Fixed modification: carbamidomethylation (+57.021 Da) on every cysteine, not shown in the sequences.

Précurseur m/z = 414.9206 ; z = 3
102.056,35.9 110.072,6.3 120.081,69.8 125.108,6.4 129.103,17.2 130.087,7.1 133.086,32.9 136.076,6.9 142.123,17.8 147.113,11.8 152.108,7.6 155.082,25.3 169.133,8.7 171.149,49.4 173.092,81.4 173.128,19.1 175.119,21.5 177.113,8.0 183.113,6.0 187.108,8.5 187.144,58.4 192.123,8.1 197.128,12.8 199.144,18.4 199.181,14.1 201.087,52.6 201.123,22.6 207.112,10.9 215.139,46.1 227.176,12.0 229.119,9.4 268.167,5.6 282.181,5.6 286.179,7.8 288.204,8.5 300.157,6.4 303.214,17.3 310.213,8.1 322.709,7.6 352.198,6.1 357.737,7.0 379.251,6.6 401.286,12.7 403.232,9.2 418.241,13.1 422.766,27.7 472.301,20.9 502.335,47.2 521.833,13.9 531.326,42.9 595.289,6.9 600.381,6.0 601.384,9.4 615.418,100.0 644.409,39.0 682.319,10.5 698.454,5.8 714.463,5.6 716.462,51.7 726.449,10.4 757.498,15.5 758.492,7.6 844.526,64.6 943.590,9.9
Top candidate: AEVVSLLLDRK
Estimated probability: 0.99
Mods: none
Elemental formula: C55H99N15O17
Precursor error: +4.5 ppm
Cleavages seen: 9 of 10
Organism: Homo sapiens
Order not shown by the fragments: A1-E2
Fragment matches:
- 102.056: Imm-E
- 129.103: y1-H2O+
- 130.087: y1-NH3+
- 147.113: y1+
- 173.092: a2+
- 201.087: b2+
- 268.167: int. VVS-H2O
- 286.179: int. VVS
- 300.157: b3+
- 303.214: y2+
- 322.709: y5++
- 379.251: y6++
- 418.241: y3+
- 422.766: y7++
- 472.301: y8++
- 521.833: y9++
- 531.326: y4+
- 644.409: y5+
- 757.498: y6+
- 844.526: y7+
- 943.590: y8+

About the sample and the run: This sample is of Homo sapiens origin. Recorded for this sample: strain: HEK293T; medium: DMEM with 10% fetal calf serum and 2 mM glutamine; method: Q Exactive, HCD, label-free. Protease used: trypsin. The experiment used HCD for fragmentation.